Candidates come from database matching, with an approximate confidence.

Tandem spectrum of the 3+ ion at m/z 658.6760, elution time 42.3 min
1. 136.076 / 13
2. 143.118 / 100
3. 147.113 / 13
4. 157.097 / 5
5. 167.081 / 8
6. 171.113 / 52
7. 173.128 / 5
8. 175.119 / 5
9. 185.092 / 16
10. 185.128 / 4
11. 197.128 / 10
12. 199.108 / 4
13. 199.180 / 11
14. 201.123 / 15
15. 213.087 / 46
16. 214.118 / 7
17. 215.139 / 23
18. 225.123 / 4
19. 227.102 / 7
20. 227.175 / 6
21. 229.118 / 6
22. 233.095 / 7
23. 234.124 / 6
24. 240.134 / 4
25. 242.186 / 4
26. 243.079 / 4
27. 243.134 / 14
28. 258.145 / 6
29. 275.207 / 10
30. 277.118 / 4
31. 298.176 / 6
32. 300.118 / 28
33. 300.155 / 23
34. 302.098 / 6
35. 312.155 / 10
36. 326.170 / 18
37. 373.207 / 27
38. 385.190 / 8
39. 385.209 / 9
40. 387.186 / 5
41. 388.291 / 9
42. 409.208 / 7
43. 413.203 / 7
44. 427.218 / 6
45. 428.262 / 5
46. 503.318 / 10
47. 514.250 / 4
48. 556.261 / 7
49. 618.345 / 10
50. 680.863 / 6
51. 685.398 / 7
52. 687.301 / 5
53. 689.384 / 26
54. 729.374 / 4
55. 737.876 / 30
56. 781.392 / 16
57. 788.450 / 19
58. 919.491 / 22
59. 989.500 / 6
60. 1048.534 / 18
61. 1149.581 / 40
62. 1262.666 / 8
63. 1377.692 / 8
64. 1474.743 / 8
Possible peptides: {"GLELSPDITQ(deam)MVADDLKK": "high"}
Molecular formula: C85H144N20O31S
Monoisotopic mass: 1973.0027 Da
Residues whose order the peaks leave open: G1-L2
Peak annotations: 143.118 [a2], 147.113 [y1], 157.097 [internal-SP-CO], 167.081 [internal-SP-H2O], 171.113 [b2], 173.128 [internal-LS-CO], 185.092 [internal-SP], 197.128 [internal-IT-H2O], 201.123 [internal-LS], 213.087 [internal-PD], 215.139 [internal-IT], 225.123 [internal-LE-H2O], 229.118 [internal-DI], 242.186 [internal-LK], 243.134 [internal-LE], 275.207 [y2], 298.176 [internal-LSP], 300.118 [internal-SPD], 300.155 [b3], 302.098 [internal-ADD], 326.170 [internal-PDI], 388.291 [y3], 413.203 [internal-LSPD], 427.218 [internal-ELSP], 503.318 [y4], 556.261 [internal-PDITQ(deam)], 618.345 [y5], 687.301 [internal-PDITQ(deam)M], 689.384 [y6], 737.876 [y13^2+], 781.392 [y14^2+], 788.450 [y7], 919.491 [y8], 1048.534 [y9], 1149.581 [y10], 1262.666 [y11], 1377.692 [y12], 1474.743 [y13]

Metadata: Recorded for this sample: organism: SEM1b microbial consortium (Ruminiclostridium thermocellum, Coprothermobacter proteolyticus, Methanothermobacter thermautotrophicus and others); material: cells from culture; medium: spruce cellulose medium; time: 13 h. Protease for the digest: trypsin. The spectra come from Q Exactive, and fragmentation was by HCD.